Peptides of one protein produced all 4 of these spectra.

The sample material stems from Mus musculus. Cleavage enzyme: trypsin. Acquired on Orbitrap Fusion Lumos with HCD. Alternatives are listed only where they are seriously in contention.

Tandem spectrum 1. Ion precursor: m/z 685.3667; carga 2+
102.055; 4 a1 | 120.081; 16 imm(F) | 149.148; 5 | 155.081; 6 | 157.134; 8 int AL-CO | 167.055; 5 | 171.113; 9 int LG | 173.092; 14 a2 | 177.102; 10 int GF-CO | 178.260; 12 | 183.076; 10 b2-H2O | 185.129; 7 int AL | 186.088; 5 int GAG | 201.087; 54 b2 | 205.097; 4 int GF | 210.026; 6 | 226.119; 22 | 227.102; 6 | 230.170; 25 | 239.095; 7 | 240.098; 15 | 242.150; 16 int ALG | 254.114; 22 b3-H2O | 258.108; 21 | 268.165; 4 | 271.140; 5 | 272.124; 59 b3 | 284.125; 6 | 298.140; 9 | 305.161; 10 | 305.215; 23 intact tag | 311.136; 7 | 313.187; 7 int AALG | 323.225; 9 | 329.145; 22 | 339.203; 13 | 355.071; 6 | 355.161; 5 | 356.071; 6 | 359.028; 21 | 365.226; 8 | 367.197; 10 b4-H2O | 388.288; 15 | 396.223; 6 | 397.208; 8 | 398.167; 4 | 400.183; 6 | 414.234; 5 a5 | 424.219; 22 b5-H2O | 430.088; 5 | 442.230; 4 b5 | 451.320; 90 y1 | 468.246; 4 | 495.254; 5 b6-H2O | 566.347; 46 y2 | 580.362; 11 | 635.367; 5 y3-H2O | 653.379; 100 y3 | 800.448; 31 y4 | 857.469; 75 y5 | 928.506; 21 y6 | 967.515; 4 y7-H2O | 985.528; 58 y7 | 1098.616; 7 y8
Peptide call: EAALGAGFSDK[TMTpro] (high, 99%)

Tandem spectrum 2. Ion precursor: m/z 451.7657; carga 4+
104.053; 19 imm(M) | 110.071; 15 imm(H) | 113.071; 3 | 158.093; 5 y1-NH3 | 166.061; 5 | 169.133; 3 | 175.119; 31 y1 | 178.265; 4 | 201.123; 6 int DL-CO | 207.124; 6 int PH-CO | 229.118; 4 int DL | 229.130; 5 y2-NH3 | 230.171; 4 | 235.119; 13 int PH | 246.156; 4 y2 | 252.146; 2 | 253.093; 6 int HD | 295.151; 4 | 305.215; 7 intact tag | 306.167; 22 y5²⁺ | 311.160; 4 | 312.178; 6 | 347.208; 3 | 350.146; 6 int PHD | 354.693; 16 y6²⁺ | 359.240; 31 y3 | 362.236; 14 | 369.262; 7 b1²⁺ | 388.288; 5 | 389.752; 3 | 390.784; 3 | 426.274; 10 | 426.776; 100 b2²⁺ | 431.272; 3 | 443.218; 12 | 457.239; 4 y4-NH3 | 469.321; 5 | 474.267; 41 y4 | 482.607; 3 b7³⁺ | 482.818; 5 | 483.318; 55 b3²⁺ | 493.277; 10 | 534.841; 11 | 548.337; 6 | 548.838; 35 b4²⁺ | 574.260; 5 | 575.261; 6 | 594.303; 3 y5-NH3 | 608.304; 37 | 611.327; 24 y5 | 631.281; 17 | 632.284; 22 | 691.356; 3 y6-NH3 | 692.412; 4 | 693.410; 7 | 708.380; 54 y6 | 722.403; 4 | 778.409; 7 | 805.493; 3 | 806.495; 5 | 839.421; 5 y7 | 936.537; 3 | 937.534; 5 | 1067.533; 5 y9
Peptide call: [TMTpro]-K[TMTpro]DLMPHDLAR (high, 99%)

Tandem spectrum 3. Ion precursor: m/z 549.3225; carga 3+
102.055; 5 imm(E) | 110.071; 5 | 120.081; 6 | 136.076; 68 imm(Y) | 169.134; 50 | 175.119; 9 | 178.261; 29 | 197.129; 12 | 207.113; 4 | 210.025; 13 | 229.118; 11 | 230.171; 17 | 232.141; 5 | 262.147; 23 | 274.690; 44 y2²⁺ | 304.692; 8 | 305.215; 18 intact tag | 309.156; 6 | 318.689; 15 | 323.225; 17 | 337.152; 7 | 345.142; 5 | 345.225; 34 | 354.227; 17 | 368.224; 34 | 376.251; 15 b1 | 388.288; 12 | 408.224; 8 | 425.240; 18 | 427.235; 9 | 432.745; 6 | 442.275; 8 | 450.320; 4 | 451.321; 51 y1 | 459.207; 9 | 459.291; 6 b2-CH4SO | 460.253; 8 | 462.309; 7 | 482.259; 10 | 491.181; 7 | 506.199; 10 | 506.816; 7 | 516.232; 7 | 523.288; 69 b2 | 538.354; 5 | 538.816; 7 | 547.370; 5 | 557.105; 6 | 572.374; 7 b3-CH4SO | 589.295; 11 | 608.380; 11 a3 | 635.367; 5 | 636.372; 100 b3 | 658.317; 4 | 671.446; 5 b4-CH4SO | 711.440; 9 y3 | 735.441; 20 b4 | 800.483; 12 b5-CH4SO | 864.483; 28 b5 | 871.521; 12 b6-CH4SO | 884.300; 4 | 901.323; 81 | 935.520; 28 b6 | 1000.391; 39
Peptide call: [TMTpro]-AM[Oxidation]IVEAYPK[TMTpro] (high, 99%)

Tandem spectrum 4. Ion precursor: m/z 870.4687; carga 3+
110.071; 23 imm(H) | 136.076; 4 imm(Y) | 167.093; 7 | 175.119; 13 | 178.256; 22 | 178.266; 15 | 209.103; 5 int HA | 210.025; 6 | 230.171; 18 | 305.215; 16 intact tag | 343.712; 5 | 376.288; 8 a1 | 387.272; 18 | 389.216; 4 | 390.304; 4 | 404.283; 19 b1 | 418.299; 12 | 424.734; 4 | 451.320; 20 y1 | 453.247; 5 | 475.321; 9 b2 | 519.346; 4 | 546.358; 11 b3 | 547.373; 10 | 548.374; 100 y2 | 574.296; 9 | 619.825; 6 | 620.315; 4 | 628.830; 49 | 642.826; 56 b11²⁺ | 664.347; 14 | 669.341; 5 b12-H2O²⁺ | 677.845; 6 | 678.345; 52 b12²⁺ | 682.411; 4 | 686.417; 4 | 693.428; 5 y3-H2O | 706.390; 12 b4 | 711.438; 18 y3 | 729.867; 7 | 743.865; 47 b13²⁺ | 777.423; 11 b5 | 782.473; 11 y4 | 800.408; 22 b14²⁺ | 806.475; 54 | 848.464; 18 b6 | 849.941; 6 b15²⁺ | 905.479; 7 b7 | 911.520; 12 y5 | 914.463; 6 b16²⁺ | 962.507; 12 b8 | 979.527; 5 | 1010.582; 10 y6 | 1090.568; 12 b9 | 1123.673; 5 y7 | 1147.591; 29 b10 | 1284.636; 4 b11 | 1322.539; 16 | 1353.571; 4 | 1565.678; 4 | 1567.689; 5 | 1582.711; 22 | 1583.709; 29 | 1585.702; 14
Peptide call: [TMTpro]-VAAC[Carbamidomethyl]AAGGQGHAMIVEAYPK[TMTpro] (high, 99%)

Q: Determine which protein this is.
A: Trifunctional enzyme subunit beta, mitochondrial (Hadhb, Q99JY0).

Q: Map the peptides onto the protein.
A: KDLMPHDLAR (73-82), EAALGAGFSDK (119-129), VAACAAGGQGHAMIVEAYPK (456-475), AMIVEAYPK (467-475).

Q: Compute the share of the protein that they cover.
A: 41 of 475 residues covered (9%).